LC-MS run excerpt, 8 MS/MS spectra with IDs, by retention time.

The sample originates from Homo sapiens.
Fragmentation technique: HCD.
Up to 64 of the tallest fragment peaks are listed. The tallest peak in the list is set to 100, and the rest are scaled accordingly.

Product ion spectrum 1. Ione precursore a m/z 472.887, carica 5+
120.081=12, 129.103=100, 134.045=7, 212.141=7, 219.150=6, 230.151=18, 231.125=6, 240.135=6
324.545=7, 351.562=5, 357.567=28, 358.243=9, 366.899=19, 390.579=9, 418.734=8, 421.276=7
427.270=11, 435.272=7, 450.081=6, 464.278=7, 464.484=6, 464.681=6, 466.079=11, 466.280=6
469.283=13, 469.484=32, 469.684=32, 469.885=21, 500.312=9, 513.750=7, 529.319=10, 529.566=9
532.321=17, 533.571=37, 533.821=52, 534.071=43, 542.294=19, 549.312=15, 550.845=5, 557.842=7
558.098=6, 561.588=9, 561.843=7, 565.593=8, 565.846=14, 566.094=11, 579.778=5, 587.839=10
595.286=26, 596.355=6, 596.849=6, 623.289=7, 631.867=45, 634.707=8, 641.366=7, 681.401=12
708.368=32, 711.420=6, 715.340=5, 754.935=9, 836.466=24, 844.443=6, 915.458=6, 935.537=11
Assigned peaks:
134.045  y1
595.286  y5
708.368  y6
836.466  y7
418.734  y7++
935.537  y8
532.321  y9++
596.355  y10++
631.867  y11++
681.401  y12++
754.935  y13++
549.312  y14+++
634.707  y16+++
230.151  b2
358.243  b6++
500.312  b8++
366.899  b9+++
390.579  b10+++
587.839  y10-NH3++
212.141  b2-H2O
469.283  parent-H2O^5
469.484  parent-NH3^5
427.270  int VAQK
120.081  immonium F
469.684  parent-NH3^5 iso1
469.885  parent-NH3^5 iso2
Peptide matches:
1) TKTKKKHFVAQKVKLFRASD [confident, 99%]
Modified residues: none
Explained intensity: 45%
Precursor neutral mass: 2359.399 Da
Order not fixed by the main ion series: T1-K2, T3-K4, F16-S19

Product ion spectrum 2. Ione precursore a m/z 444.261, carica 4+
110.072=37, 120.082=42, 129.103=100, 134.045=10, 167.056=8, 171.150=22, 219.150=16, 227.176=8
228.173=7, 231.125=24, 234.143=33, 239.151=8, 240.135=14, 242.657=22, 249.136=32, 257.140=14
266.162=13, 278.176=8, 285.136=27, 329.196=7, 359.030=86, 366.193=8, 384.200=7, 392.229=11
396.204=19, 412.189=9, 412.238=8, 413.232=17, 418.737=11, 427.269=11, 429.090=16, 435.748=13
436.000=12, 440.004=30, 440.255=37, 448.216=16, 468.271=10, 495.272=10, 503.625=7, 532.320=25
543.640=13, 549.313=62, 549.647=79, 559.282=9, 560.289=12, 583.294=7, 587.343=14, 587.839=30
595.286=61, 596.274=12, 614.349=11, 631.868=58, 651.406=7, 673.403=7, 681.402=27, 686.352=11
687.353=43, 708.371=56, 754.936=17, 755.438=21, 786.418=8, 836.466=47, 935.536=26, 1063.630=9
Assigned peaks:
134.045  y1
448.216  y4
595.286  y5
708.371  y6
836.466  y7
418.737  y7++
935.536  y8
468.271  y8++
1063.630  y9
532.320  y9++
631.868  y11++
681.402  y12++
754.936  y13++
503.625  y13+++
549.313  y14+++
412.238  y14++++
266.162  b2
413.232  b3
587.343  y10-H2O++
587.839  y10-NH3++
249.136  b2-NH3
396.204  b3-NH3
495.272  b4-NH3
440.004  parent-NH3++++
228.173  int KV
257.140  int HF-CO
285.136  int HF
427.269  int VAQK
110.072  immonium H
120.082  immonium F
440.255  parent-NH3++++ iso1
549.647  y14+++ iso1
755.438  y13++ iso1
Peptide matches:
1) KHFVAQKVKLFRASD [confident, 99%]
Modified residues: none
Explained intensity: 61%
Precursor neutral mass: 1773.015 Da
Order not fixed by the main ion series: A5-Q6, R12-S14

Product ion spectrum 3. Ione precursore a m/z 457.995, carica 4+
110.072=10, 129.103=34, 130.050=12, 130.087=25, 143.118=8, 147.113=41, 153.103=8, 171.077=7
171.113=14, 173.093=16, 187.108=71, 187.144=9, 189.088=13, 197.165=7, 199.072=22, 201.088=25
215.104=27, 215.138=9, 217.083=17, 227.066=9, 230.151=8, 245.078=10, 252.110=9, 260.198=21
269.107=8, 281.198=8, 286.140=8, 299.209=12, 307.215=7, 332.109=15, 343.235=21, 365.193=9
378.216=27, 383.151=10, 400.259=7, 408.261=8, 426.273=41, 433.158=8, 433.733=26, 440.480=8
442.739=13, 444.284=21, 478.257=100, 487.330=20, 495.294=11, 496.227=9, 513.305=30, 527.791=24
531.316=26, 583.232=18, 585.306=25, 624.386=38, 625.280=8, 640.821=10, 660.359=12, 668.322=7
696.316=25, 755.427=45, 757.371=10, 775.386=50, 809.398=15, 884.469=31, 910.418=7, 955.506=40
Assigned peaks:
147.113  y1
260.198  y2
187.144  y3++
487.330  y4
624.386  y5
755.427  y6
378.216  y6++
884.469  y7
442.739  y7++
955.506  y8
478.257  y8++
527.791  y9++
585.306  y10++
230.151  b2
343.235  b3
444.284  b4
531.316  b5
660.359  b6
775.386  b7
129.103  y1-H2O
130.087  y1-NH3
433.733  y7-H2O++
640.821  y11-H2O++
426.273  b4-H2O
513.305  b5-H2O
757.371  b7-H2O
143.118  int VA-CO
171.077  int TS-H2O
171.113  int VA
173.093  int AE-CO
187.108  int DV-CO
189.088  int TS
199.072  int SE-H2O
201.088  int AE
215.104  int DV
215.138  int TI
217.083  int SE
227.066  int ED-H2O
245.078  int ED
252.110  int HN
269.107  int MH
286.140  int DVA
332.109  int SED
365.193  int HNI
383.151  int MHN
433.158  int TSED
110.072  immonium H
Peptide matches:
1) KTITSEDVAEMHNILK [confident, 99%]
Modified residues: none
Explained intensity: 86%
Precursor neutral mass: 1827.951 Da
Order not fixed by the main ion series: K1-T2

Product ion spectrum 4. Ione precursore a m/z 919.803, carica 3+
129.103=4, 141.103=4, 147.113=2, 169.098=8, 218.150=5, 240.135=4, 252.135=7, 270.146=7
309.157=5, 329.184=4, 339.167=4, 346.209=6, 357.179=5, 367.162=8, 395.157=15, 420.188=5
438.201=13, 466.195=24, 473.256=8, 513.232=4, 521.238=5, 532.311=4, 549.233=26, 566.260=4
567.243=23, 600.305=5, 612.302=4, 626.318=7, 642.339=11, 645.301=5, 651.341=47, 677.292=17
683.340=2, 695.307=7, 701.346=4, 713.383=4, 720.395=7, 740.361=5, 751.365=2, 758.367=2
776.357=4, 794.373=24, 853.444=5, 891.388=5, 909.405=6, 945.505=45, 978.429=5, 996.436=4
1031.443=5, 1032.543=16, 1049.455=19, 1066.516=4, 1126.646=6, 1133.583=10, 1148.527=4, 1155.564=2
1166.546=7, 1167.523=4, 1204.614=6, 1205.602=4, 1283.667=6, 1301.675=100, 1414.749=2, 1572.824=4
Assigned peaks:
147.113  y1
218.150  y2
346.209  y3
532.311  y5
720.395  y7
945.505  y9
473.256  y9++
1032.543  y10
1133.583  y11
1204.614  y12
1301.675  y13
651.341  y13++
1414.749  y14
1572.824  y16
129.103  y1-H2O
329.184  y3-NH3
1283.667  y13-H2O
642.339  y13-H2O++
141.103  int PA-CO
169.098  int PA
252.135  int PAT-H2O
270.146  int PAT
357.179  int PATS
600.305  int PQSTSV
Peptide matches:
1) RTQPSSGVDSAVGTLPATSPQSTSVQAK [fairly confident, 90%]
Modified residues: none
Explained intensity: 51%
Precursor neutral mass: 2756.387 Da
Order not fixed by the main ion series: R1-V12, G13-T14, P20-Q21, S22-T23, S24-V25

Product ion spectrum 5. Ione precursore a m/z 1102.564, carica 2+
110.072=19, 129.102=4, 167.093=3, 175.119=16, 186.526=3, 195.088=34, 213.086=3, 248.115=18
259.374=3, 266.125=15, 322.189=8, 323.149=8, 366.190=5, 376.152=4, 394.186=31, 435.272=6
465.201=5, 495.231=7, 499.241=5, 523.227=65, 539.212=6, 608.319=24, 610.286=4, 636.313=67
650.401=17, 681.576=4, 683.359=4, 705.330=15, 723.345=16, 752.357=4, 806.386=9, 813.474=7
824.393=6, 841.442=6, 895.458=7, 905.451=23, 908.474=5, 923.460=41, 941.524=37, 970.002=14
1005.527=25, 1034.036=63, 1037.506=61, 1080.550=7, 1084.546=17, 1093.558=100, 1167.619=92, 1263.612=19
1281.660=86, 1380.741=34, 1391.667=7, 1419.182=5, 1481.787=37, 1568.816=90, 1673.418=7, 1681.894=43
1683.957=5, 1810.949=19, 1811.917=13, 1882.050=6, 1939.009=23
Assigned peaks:
435.272  y3
650.401  y5
813.474  y6
941.524  y7
1167.619  y9
1281.660  y10
1380.741  y11
1481.787  y12
1568.816  y13
1681.894  y14
841.442  y14++
1810.949  y15
1939.009  y17
970.002  y17++
1005.527  y18++
1034.036  y19++
195.088  b2
266.125  b3
323.149  b4
394.186  b5
523.227  b6
636.313  b7
723.345  b8
824.393  b9
923.460  b10
1037.506  b11
1263.612  b13
1391.667  b14
248.115  b3-H2O
705.330  b8-H2O
806.386  b9-H2O
905.451  b10-H2O
167.093  a2
366.190  a5
495.231  a6
608.319  a7
1093.558  parent-H2O++
110.072  immonium H
Peptide matches:
1) HGAGAEISTVNPEQYSKRFL [confident, 99%]
Modified residues: none
Explained intensity: 89%
Precursor neutral mass: 2203.113 Da
Order not fixed by the main ion series: P12-E13, S16-K17, R18-L20

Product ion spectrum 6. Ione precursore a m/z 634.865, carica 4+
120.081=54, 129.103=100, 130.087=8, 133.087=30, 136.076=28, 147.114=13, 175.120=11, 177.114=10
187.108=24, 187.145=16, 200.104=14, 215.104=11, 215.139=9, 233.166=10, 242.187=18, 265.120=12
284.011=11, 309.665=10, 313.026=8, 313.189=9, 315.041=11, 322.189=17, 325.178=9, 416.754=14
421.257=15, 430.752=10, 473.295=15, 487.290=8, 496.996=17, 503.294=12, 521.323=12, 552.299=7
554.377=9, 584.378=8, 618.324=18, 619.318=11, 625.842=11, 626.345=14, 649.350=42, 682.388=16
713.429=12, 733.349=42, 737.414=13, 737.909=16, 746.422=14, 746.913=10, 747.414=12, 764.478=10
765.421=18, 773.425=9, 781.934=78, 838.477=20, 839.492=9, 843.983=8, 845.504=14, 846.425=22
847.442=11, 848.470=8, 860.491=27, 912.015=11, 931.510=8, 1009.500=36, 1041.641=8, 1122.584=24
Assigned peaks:
626.345  y11++
746.913  y13++
242.187  b2
584.378  b5
713.429  b6
860.491  b7
430.752  b7++
487.290  b8++
737.909  y13-H2O++
773.425  y14-H2O++
120.081  immonium F
136.076  immonium Y
747.414  y13++ iso1
Peptide matches:
1) LKKDVEFLAQLKLMDYSLLVGI [fairly confident, 90%]
Modified residues: none
Explained intensity: 20%
Precursor neutral mass: 2535.431 Da
Order not fixed by the main ion series: L1-K2, K3-V5, Q10-L11, K12-I22

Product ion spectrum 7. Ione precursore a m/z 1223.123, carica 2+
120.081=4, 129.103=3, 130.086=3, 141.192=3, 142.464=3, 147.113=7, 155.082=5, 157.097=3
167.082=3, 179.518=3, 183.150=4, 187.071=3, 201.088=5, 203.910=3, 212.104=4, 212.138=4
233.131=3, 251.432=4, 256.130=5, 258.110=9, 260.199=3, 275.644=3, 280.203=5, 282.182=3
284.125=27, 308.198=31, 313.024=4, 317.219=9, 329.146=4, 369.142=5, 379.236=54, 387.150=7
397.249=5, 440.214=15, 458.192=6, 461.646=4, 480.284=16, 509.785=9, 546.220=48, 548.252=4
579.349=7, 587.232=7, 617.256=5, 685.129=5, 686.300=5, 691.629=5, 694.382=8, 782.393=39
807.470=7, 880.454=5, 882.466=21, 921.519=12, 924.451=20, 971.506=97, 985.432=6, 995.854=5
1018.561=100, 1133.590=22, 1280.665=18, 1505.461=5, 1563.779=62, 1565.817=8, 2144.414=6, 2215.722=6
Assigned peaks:
147.113  y1
260.199  y2
317.219  y3
480.284  y4
579.349  y5
694.382  y6
807.470  y7
921.519  y8
1018.561  y9
1133.590  y10
1280.665  y11
1563.779  y14
782.393  y14++
971.506  y18++
882.466  b9
129.103  y1-H2O
130.086  y1-NH3
155.082  int PG
187.071  int GE
212.104  int PN
282.182  int PLA
284.125  int PGE
308.198  int PPL
379.236  int PPLA
440.214  int DPNI
546.220  int PGEFD
120.081  immonium F
Peptide matches:
1) TLN[+0.9840]SSPPLAPGEFDPNIDVYGIK [confident, 98%]
Modified residues: deamidation on N3
Explained intensity: 77%
Precursor neutral mass: 2444.231 Da
Order not fixed by the main ion series: T1-S5, P6-A9, P10-E12

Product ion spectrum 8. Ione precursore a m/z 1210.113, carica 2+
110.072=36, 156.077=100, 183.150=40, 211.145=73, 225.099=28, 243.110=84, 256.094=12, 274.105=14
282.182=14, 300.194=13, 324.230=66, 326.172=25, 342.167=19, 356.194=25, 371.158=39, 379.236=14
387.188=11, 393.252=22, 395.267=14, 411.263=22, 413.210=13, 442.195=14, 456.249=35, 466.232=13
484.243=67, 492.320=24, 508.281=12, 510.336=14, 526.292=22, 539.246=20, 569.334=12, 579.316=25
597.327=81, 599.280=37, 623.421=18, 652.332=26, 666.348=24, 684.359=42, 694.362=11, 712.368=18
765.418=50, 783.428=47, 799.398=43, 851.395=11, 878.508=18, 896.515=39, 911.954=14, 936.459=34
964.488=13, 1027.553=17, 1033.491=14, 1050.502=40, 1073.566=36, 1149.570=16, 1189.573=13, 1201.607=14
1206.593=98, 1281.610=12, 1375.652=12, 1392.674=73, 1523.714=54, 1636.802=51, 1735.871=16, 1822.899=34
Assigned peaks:
156.077  y1
243.110  y2
356.194  y3
599.280  y5
712.368  y6
799.398  y7
936.459  y8
1050.502  y9
1149.570  y10
1206.593  y11
1392.674  y12
1523.714  y13
1636.802  y14
1735.871  y15
1822.899  y16
911.954  y16++
1073.566  y19++
274.105  b3
371.158  b4
484.243  b5
597.327  b6
684.359  b7
783.428  b8
896.515  b9
1027.553  b10
225.099  y2-H2O
694.362  y6-H2O
1189.573  y11-NH3
1375.652  y12-NH3
256.094  b3-H2O
466.232  b5-H2O
579.316  b6-H2O
666.348  b7-H2O
765.418  b8-H2O
878.508  b9-H2O
456.249  a5
569.334  a6
1201.607  parent-NH3++
183.150  int PL-CO
211.145  int PL
282.182  int LSV-H2O
300.194  int LSV
324.230  int PLL
326.172  int DPL
411.263  int PLLS
110.072  immonium H
Peptide matches:
1) ASDPLLSVLMWGVNHSINELSH [confident, 99%]
Modified residues: none
Explained intensity: 85%
Precursor neutral mass: 2418.211 Da
Order not fixed by the main ion series: A1-D3, N18-E19